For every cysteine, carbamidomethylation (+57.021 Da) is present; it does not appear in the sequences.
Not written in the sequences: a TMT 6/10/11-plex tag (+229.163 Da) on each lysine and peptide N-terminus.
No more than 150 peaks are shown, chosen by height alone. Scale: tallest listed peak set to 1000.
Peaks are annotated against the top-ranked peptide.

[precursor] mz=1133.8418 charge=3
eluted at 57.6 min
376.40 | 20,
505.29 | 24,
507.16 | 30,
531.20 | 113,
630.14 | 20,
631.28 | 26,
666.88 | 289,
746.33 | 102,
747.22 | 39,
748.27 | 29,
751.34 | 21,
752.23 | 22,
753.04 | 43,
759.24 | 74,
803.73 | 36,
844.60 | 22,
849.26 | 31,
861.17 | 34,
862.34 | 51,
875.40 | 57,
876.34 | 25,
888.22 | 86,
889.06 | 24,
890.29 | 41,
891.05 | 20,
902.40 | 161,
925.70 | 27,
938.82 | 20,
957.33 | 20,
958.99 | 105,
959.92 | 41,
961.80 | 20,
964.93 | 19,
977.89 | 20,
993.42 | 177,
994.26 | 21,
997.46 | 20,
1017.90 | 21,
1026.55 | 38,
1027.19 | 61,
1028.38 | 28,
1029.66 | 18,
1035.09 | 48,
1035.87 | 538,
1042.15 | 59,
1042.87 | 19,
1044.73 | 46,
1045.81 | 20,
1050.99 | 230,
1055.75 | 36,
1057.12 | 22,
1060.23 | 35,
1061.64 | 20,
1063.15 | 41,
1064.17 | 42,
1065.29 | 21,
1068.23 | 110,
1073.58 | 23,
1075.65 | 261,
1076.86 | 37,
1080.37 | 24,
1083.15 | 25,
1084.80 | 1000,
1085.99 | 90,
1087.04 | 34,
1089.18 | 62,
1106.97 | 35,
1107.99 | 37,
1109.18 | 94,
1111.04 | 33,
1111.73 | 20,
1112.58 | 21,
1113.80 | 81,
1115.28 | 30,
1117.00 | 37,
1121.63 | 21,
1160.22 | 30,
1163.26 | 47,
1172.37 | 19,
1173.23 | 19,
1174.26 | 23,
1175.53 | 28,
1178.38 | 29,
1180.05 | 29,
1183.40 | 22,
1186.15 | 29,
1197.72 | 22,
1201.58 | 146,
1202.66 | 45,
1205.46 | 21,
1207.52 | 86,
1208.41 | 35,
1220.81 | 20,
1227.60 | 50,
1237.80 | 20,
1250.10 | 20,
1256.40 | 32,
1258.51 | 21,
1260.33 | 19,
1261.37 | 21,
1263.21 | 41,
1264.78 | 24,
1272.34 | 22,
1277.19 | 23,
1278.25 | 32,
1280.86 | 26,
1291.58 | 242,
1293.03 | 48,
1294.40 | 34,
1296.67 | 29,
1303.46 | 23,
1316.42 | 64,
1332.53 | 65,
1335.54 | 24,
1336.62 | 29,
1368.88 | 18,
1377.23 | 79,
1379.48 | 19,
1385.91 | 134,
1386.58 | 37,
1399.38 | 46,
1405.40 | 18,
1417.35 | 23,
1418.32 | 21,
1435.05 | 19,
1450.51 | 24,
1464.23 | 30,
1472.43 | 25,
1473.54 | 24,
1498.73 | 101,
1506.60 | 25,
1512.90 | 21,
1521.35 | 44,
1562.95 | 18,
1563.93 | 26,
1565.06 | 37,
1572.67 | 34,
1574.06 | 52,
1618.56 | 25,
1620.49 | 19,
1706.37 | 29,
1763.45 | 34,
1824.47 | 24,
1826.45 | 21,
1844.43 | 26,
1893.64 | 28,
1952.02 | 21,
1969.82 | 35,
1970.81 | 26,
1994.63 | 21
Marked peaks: 505.29 [y2 +EK], 862.34 [y5 +PME], 1332.53 [y10], 666.88 [y10^2+], 902.40 [y15^2+], 958.99 [y16^2+ +L], 1256.40 [y21^2+], 531.20 [b3 +EGD], 630.14 [b4 +V], 759.24 [b5 +E], 888.22 [b6 +E], 1201.58 [b9 +PTD], 1316.42 [b10 +D], 993.42 [y17-98^2+], 1050.99 [y18-98^2+], 1207.52 [y21-98^2+], 1336.62 [y23-98^2+], 1183.40 [b9-18], 1969.82 [b17-98], 1385.91 [y23^2+ or y24-98^2+], 889.06 [b6 isotope], 1202.66 [b9 isotope], 1970.81 [b17-98 isotope]
Suggested sequence: EGDVEEPTDDS(+79.97)LPTTGDAGGREPMEEK [very strong, 98%]
Chemical formula: C131[13C]8H222N33[15N]2O59PS; Share of listed intensity explained: 25%; Backbone bonds with an ion: 11 of 26; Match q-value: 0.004; Neutral mass: 3398.504 Da; Stretches of unproven order: E1-D3, P7-D9, P13-D17, A18-E22, P23-E25, E26-K27

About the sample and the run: The origin of the sample is Homo sapiens. Sample details: strain: HEK293T; material: cells; extract: phosphopeptide enrichment (Fe-NTA); fraction: 2. The protease here was trypsin. Fragmentation by CID; spectra measured on Orbitrap Fusion Lumos. Low-resolution MS/MS; allow 0.5 m/z on fragment masses.